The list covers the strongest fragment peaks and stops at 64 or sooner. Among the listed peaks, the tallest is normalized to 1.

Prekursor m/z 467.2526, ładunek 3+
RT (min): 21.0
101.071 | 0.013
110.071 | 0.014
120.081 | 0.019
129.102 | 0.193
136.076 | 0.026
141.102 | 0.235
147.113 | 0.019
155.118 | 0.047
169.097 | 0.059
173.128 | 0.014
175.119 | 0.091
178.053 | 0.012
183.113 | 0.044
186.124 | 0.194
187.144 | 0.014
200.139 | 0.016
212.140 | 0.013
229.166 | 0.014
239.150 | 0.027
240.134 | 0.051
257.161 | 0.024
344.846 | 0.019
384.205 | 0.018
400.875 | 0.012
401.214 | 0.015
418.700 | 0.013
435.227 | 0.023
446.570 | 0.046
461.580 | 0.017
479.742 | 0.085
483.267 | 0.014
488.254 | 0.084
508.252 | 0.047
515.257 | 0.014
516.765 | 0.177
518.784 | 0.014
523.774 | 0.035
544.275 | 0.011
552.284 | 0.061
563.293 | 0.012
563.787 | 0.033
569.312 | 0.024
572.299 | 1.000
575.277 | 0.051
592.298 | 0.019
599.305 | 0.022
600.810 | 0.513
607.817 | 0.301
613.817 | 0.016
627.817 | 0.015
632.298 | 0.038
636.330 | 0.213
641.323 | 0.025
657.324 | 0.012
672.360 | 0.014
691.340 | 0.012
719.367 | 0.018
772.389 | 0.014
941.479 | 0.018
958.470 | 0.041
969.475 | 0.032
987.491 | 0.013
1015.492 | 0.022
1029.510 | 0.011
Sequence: K(+57.02)APAPFRPSSER
Est. probability: 60%
Alternative assignments: (+57.02)-KAPAPFRPSSER (prob. 25%)
The peaks do not settle the modification site.
Source protein: 182 kDa tankyrase-1-binding protein (Tnks1bp1, P58871); Protein positions: 144-155; Species: Mus musculus; Precursor neutral mass: 1398.736 Da
Marked peaks for the first candidate:
ion	m/z
y1 +R	175.119
y5	575.277
y8++ +PFR	488.254
y9++ +A	523.774
y10++ +P	572.299
y11++ +A	607.817
b2 +K(+57.02)A	257.161
y8-NH3	958.470
y8-NH3++	479.742
y9-NH3	1029.510
y9-NH3++	515.257
y10-H2O++	563.293
y10-NH3++	563.787
y11-NH3++	599.305
b2-H2O	239.150
b2-NH3	240.134
b2-H2O++	120.081
b3-NH3++	169.097
a2	229.166
prec-NH3+++	461.580

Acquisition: The material is from Mus musculus. Sample details: material: keratinocytes; genotype: Cre-inducible TurboID-MAP3K1 transgenic. Cleaved with trypsin. Setup: Orbitrap Eclipse, HCD.